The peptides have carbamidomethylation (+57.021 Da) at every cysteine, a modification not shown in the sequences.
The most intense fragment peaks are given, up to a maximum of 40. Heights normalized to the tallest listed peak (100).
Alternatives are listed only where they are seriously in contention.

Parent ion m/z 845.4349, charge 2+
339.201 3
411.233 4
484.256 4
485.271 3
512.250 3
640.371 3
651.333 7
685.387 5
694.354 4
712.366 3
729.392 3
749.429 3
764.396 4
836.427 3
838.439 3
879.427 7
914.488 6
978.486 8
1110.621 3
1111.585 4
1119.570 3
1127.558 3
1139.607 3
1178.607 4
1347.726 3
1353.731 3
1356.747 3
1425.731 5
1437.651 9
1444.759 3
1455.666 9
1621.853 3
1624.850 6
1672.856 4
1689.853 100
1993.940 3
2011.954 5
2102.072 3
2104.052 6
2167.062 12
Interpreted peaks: 764.396 y6; 879.427 y7; 978.486 y8; 1178.607 y10; 512.250 b4; 712.366 b6; 914.488 y8-CH4SO; 694.354 b6-H2O; 484.256 a4; 836.427 precursor-H2O++; 1689.853 precursor
Best hit: PLDWSIVDSILM(+15.99)ER
Confidence in the match: likely, 80%

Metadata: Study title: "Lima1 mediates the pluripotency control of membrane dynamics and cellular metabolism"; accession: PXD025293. Species of origin: Mus musculus. Sample details: treatment: proximity-dependent biotinylation of Lima1 interactors; extract: anti-biotin antibody enrichment of biotinylated peptides. The digestion used trypsin. Mass spectrometer used: timsTOF Pro. Fragment m/z values are singly charged equivalents where a charge could be assigned, and as recorded otherwise.